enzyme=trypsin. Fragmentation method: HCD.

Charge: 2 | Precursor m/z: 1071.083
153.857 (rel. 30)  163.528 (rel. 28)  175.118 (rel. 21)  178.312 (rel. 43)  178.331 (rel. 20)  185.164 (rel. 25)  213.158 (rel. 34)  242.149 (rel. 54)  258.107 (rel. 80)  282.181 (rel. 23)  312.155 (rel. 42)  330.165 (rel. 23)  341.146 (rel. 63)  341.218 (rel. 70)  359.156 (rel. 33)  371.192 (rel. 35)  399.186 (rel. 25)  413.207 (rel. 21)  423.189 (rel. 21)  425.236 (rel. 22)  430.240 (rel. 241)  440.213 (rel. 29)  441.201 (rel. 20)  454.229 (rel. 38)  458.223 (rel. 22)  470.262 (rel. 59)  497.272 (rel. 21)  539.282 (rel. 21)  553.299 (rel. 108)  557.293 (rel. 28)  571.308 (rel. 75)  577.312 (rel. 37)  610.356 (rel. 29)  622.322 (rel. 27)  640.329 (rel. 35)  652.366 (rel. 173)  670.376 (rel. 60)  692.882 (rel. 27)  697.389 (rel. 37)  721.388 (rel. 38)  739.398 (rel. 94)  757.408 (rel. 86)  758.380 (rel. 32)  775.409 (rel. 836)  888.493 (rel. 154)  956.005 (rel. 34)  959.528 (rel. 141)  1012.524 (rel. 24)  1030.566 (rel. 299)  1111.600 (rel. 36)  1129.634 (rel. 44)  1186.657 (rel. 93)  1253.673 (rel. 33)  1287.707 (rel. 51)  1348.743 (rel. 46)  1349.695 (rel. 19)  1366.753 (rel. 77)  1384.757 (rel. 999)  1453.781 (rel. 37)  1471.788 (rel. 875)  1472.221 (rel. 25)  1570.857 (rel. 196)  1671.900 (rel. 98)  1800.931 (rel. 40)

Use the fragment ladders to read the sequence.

Precursor neutral mass is 2140.151 Da (m/z 1071.083, charge state 2+).

Starting from water plus a proton (19.018), the y series reads from the C-terminus:
y1 175.118: +156.100 = R
y(n) 430.240: +255.122 = an unassigned stretch
y(n) 577.312: +147.072 = F
y(n) 775.409: +198.097 = possibly P + T
y(n) 888.493: +113.084 = L/I
y(n) 959.528: +71.035 = A
y(n) 1030.566: +71.038 = A
y(n) 1129.634: +99.068 = V
y(n) 1186.657: +57.023 = G
y(n) 1287.707: +101.050 = T
y(n) 1384.757: +97.050 = P
y(n) 1471.788: +87.031 = S
y(n) 1570.857: +99.069 = V
y(n) 1671.900: +101.043 = T
y(n) 1800.931: +129.031 = E
From the last y ion up to MH+: 340.23 = an unassigned stretch

b series | from N-terminus | start H+ (1.007):
b2 213.158: +212.151 = possibly L/I + V
b3 341.218: +128.060 = Q
b4 470.262: +129.044 = E
b5 571.308: +101.046 = T
b6 670.376: +99.068 = V
b7 757.408: +87.032 = S
b(n) 1012.524: +255.116 = an unassigned stretch
b(n) 1111.600: +99.076 = V
b(n) 1253.673: +142.073 = a gap consistent with A + A
b(n) 1366.753: +113.080 = L/I

That gives <212.151>QETVSPTGVAAL<198.097>F<255.122>R; these steps do not settle the rest. L = Leu or Ile.

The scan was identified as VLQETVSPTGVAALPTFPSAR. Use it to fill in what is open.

212.151 Da is VL, whose residues add up to 212.152.
198.097 Da is PT, whose residues add up to 198.100.
255.122 Da is PSA, whose residues add up to 255.122.
Total: 2140.153 Da calculated, 2140.151 Da from the precursor.

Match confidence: confident
Annotation:
175.118 y1
185.164 a2
213.158 b2
242.149 internal LQ
258.107 internal QE
282.181 internal ALP
312.155 internal ETV-18
330.165 internal ETV
341.146 internal QET-18
341.218 b3
359.156 internal QET
371.192 internal LQE
430.240 y4
458.223 internal QETV
470.262 b4
497.272 internal PTGVAA
553.299 b5-18
571.308 b5
577.312 y5
652.366 b6-18
670.376 b6
692.882 y14(2+)
739.398 b7-18
757.408 b7
758.380 y7-17
775.409 y7
888.493 y8
956.005 y19-18(2+)
959.528 y9
1012.524 b10
1030.566 y10
1111.600 b11
1129.634 y11
1186.657 y12
1253.673 b13
1287.707 y13
1348.743 b14-18
1366.753 b14
1384.757 y14
1453.781 y15-18
1471.788 y15
1570.857 y16
1671.900 y17
1800.931 y18